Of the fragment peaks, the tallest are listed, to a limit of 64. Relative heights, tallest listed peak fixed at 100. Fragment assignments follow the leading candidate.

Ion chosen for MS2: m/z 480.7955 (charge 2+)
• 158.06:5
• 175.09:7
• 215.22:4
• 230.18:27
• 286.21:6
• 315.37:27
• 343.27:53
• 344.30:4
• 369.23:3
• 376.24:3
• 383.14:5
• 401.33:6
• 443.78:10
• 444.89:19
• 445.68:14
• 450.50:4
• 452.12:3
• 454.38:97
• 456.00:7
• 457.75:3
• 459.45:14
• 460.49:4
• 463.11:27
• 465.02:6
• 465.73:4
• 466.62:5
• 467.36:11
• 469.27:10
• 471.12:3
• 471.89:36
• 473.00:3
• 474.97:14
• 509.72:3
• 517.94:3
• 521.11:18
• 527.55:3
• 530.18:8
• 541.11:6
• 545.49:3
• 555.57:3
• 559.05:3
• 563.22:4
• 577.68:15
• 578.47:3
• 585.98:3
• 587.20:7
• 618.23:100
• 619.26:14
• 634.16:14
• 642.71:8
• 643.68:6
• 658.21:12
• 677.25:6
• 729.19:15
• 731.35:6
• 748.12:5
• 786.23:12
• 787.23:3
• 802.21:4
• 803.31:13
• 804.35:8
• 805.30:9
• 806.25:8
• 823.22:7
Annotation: 175.09 y1 +R, 521.11 y5, 618.23 y6 +P, 343.27 b1 +[TMT6plex]-L, 587.20 b3 +PF, 658.21 b4 +A, 729.19 b5 +A, 786.23 b6 +G, 471.89 prec-H2O²⁺, 619.26 y6 M+1, 787.23 b6 M+1
Rank 1: [TMT6plex]-LPFAAGR
ID confidence: 0.98
Mods: a TMT 6/10/11-plex tag on the N-terminus
Chemical formula: C42[13C]4H74N11[15N]O10
Calculated mass: 959.5755 Da
Error: +0.9 ppm
Share of listed intensity explained: 36%
Cleavages seen: 6 of 6
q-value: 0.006

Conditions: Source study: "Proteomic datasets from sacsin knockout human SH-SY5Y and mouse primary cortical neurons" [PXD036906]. Organism: Mus musculus. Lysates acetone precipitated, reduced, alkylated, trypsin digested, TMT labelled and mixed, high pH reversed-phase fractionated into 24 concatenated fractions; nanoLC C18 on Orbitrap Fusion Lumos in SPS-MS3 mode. enzyme=trypsin. Precursors were fragmented using CID. MS2 resolution: low (0.5 m/z tolerance).